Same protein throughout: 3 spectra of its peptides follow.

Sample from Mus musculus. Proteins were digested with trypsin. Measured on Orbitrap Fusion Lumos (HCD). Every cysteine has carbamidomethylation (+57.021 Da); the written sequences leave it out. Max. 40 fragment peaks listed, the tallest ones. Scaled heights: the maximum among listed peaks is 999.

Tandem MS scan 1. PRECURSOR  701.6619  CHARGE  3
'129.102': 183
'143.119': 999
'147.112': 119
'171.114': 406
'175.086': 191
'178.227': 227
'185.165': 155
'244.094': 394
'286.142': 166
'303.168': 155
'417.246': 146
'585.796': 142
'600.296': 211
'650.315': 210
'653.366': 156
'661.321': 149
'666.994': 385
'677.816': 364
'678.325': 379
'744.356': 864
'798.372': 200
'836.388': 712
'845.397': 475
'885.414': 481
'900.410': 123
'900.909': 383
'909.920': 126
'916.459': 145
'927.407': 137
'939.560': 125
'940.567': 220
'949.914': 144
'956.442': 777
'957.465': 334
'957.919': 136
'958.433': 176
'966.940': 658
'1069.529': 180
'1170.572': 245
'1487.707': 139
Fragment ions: 417.246 y3 +IER, 661.321 y5 +ED, 798.372 y6 +H, 885.414 y7 +S, 956.442 y8 +A, 1069.529 y9 +I, 1170.572 y10 +T, 585.796 y10++, 650.315 y11++ +E, 1487.707 y13 +ST, 744.356 y13++, 845.397 y14++ +W[+15.9949], 966.940 y16++ +DQ, 171.114 b2 +AV, 286.142 b3 +D, 900.410 b16++, 836.388 y14-H2O++, 900.909 y15-NH3++, 957.919 y16-H2O++, 958.433 y16-NH3++, 143.119 a2, 244.094 internal-DQ
Ranked matches: {"AVDQW[+15.9949]STETIASHEDIER": 0.90}

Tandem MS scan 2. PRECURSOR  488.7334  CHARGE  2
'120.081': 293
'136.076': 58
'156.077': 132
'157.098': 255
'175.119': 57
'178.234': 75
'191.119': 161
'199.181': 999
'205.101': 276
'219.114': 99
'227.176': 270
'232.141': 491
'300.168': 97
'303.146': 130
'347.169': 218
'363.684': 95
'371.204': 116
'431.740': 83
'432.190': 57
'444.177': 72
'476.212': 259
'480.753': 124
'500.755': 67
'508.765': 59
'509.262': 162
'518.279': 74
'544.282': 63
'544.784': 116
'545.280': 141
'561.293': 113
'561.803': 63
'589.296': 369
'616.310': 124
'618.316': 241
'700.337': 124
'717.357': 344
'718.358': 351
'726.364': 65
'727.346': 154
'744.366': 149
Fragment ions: 156.077 y1 +H, 303.146 y2 +F, 616.310 y5 +ALE, 744.366 y6 +Q, 432.190 b4, 545.280 b5 +L, 726.364 y6-H2O, 727.346 y6-NH3, 363.684 y6-H2O++, 205.101 a2, 120.081 imm F
Ranked matches: {"TMQALEFH": 0.99}

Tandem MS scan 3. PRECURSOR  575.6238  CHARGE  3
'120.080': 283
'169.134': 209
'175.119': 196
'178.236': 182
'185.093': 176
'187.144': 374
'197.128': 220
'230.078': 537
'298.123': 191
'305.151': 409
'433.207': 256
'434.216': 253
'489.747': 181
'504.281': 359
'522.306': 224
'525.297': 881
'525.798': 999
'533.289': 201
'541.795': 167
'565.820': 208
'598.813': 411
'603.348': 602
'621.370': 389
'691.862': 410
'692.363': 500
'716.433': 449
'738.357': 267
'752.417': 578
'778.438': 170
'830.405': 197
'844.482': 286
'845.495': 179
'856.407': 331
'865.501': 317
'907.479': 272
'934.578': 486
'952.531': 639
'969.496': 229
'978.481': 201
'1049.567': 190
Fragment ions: 175.119 y1 +R, 434.216 y3 +VC, 533.289 y4 +V, 856.407 y7 +DAH, 969.496 y8 +L, 541.795 y9++ +L, 598.813 y10++ +N, 691.862 y11++ +W, 230.078 b2 +DN, 738.357 b6-H2O, 692.363 y11++ iso1
Ranked matches: {"DNLWNLLDAHVVCR": 0.99}

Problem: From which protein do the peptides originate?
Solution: Galectin-3-binding protein (Lgals3bp, Q07797).

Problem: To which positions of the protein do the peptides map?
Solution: DNLWNLLDAHVVCR (50-63), AVDQWSTETIASHEDIER (324-341), TMQALEFH (377-384).

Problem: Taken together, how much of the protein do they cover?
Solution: Sequence coverage is 7% (40 of 577 residues).